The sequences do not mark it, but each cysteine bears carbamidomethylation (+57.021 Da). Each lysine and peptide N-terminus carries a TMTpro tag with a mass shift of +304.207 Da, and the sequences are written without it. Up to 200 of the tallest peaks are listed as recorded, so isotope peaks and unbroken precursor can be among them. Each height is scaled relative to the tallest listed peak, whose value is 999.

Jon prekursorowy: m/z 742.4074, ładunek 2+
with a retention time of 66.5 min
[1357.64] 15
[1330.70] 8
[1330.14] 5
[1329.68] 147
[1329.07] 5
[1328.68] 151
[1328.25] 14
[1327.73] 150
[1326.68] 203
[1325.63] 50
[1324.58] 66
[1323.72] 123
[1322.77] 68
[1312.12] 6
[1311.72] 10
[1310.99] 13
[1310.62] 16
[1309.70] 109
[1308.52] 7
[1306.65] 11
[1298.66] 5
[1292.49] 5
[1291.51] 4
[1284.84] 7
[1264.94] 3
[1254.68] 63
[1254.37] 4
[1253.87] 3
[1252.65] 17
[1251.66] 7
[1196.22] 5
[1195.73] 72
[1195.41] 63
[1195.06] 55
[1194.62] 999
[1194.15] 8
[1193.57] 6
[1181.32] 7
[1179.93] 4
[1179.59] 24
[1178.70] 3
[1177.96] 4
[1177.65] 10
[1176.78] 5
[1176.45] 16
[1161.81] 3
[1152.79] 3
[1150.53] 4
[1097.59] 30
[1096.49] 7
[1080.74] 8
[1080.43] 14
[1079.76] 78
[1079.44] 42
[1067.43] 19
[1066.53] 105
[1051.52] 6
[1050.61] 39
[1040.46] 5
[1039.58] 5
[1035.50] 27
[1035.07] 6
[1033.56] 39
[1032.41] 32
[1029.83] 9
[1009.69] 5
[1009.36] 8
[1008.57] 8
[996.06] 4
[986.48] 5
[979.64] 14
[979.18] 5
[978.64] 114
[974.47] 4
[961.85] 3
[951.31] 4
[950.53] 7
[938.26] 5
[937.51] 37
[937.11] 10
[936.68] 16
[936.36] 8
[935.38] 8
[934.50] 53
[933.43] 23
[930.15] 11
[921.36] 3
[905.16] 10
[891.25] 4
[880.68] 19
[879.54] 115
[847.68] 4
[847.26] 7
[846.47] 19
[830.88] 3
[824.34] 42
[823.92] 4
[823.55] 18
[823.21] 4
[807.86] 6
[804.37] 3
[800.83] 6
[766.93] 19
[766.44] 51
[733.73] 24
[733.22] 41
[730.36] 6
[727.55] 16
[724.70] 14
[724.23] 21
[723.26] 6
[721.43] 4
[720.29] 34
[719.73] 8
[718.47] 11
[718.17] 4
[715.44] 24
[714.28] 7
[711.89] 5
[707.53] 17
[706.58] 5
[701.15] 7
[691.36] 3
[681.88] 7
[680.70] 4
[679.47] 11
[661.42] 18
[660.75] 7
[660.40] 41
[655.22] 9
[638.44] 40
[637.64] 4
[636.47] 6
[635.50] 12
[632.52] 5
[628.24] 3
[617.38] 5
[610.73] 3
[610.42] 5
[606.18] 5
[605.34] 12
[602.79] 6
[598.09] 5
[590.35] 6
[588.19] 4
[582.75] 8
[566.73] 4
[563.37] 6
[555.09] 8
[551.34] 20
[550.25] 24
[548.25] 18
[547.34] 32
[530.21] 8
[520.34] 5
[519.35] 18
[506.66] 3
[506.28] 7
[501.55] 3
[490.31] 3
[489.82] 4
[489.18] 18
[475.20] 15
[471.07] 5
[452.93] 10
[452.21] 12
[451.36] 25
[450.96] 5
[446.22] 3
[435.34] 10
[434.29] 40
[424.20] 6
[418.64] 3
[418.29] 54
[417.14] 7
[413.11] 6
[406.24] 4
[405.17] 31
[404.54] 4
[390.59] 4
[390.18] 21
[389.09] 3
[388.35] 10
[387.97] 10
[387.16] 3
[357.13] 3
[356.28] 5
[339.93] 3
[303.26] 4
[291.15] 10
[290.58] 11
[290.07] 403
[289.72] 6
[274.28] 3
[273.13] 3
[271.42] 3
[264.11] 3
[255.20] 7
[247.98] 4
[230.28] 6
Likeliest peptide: LGYQIVTN(+0.98)DR (prob. 0.99)
Error: -0.0 ppm | Intensity explained: 42% | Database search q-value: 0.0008 | Protein: Alkaline phosphatase (KY5_4199c, A0A291QCJ4) | Protein positions: 239-248 | Residues whose order the peaks leave open: G2-Y3
Labelled peaks:
y2: 290.07
a1: 390.18
y3: 405.17
y3 13C: 406.24
b1: 418.29
b3: 638.44
b4: 766.44
b5: 879.54
b5 13C: 880.68
b6: 978.64
y9: 1066.53
y9 13C: 1067.43
b7: 1079.76
b8: 1194.62
b9: 1309.70
b9 13C: 1310.62

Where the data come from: The sample was obtained from Streptomyces formicae. Recorded for this sample: material: whole-cell biomass; medium: SFM agar; time: 5 days growth. Peptides were generated by digestion with trypsin. Run on Orbitrap Eclipse, fragmented with CID. Expect fragment mass errors of up to 0.5 m/z.